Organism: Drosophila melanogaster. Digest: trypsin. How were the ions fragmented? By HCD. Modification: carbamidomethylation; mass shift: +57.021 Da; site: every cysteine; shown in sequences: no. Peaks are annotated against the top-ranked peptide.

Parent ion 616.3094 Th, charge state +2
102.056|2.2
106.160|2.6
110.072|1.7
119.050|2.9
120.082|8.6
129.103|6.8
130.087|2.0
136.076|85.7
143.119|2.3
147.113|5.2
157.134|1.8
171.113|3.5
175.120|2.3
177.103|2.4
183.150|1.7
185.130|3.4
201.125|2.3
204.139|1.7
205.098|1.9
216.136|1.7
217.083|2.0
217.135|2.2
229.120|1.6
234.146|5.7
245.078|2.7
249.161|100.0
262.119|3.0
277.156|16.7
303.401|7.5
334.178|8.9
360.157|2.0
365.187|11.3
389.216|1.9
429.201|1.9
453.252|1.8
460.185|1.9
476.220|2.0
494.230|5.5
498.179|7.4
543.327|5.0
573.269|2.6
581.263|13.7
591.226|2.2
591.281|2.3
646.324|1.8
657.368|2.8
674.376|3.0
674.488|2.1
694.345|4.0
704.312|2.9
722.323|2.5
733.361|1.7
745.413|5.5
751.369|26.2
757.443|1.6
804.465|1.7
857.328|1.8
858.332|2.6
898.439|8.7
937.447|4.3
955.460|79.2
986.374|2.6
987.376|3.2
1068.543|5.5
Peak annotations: 147.113 y1, 234.146 y2, 365.187 y3, 494.230 y4, 581.263 y5, 694.345 y6, 751.369 y7, 898.439 y8, 955.460 y9, 1068.543 y10, 277.156 b2, 334.178 b3, 129.103 y1-H2O, 130.087 y1-NH3, 216.136 y2-H2O, 476.220 y4-H2O, 733.361 y7-H2O, 937.447 y9-H2O, 249.161 a2, 143.119 internal-IG-CO, 171.113 internal-IG, 177.103 internal-GF-CO, 201.125 internal-LS, 205.098 internal-GF, 217.083 internal-SE, 262.119 internal-GFG, 102.056 immonium E, 120.082 immonium F, 136.076 immonium Y
Ranked matches: {"YIGFGLSEMSK": "almost certain"}
Mods: none
Formula: C56H86N12O17S
Calculated monoisotopic mass: 1230.5955 Da
Precursor error: +7.1 ppm
Share of listed intensity explained: 82%
From protein: L-2-hydroxyglutarate dehydrogenase, mitochondrial (L2HGDH, Q9VJ28)
Species: Drosophila melanogaster
Residues whose order the peaks leave open: none